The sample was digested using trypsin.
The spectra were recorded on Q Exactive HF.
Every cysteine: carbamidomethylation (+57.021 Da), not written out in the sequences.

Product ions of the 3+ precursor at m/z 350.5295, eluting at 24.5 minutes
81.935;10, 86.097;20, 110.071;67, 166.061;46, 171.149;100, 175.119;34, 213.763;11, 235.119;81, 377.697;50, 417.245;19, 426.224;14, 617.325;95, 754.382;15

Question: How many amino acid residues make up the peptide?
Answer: 9 residues.

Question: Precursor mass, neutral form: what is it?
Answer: (m/z − 1.00728) × 3 = 1048.567 Da.

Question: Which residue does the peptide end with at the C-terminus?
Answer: Residue: arginine (R).

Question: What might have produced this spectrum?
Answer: VVPHAELER - 99%

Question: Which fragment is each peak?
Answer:
ion	m/z
imm L/I	86.097
imm H	110.071
a2	171.149
y1	175.119
internal PH	235.119
y6^2	377.697
y3	417.245
y7^2	426.224
y5	617.325
y6	754.382

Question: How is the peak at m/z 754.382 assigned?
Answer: The ion observed at m/z 754.382 is y6. It represents the last 6 residues (HAELER), charge 1+.

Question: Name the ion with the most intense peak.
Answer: You are looking at a2 at m/z 171.149, which corresponds to the first 2 residues (VV), charge 1+, minus CO.